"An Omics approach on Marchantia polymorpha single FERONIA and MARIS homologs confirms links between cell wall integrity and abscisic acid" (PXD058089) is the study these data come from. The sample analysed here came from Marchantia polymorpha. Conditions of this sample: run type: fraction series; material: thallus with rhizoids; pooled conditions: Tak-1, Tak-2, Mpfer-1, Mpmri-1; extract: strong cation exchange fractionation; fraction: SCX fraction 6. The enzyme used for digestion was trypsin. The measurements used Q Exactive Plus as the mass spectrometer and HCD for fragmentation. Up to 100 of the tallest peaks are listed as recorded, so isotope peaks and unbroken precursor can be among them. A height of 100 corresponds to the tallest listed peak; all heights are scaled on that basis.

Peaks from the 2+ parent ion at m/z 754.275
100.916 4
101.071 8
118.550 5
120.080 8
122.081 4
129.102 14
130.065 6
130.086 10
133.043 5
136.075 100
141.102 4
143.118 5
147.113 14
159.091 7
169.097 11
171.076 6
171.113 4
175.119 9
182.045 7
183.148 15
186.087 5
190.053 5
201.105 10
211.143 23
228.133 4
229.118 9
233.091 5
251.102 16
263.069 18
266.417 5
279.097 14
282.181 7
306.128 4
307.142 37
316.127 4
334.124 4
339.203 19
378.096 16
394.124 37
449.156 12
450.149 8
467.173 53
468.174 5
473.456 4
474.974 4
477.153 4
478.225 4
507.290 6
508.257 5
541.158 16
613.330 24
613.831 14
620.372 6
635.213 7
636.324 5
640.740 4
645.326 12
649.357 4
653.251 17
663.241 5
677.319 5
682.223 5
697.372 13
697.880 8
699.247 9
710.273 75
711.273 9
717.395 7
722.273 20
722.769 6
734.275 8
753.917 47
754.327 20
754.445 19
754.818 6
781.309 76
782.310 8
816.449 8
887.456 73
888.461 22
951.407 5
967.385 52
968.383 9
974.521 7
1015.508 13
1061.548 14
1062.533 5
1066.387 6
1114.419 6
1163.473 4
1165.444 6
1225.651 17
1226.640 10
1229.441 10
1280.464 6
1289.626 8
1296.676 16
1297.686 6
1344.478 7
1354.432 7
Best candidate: YDDM[Oxidation]WAGWC[Carbamidomethyl]C[Carbamidomethyl]K
Reliability: near certain
Alternative assignments: none
Modified residues: oxidation on M4, carbamidomethylation on C9 and carbamidomethylation on C10 | Intensity explained: 50% | Cleavages seen: 10 of 10 | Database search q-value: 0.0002 | Protein match: UDP-arabinopyranose mutase (AXG93_3217s1290, A0A176VXK0) | Order taken from the database: none
Interpreted peaks: y1+ 147.113; y2+ 307.142; y3+ 467.173; y4+ 653.251; y5+ 710.273; y6+ 781.309; y7+ 967.385; y8+ 1114.419; y9+ 1229.441; y10+ 1344.478; b2+ 279.097; b3+ 394.124; b4+ 541.158; y1-H2O+ 129.102; y1-NH3+ 130.086; y3-NH3+ 450.149; y9-CH4SO+ 1165.444; b5-CH4SO+ 663.241; b6-CH4SO+ 734.275; a2+ 251.102; parent-CH4SO++ 722.273; int(DM[Oxidation]) 263.069; int(DDM[Oxidation]) 378.096; imm C(cam) 133.043; imm Y 136.075; imm W 159.091; y3+ isotope 468.174; y5+ isotope 711.273; parent-CH4SO++ isotope 722.769; y6+ isotope 782.310; y7+ isotope 968.383
Probable co-eluting peptide: LPAPLQPIAQSSER, 2+, precursor 753.92. Ions: y1+ 175.119; b2+ 211.143; b3+ 282.181; y4+ 478.225; b6+ 620.372; y6+ 677.319; y8+ 887.456; y9+ 1015.508; y11+ 1225.651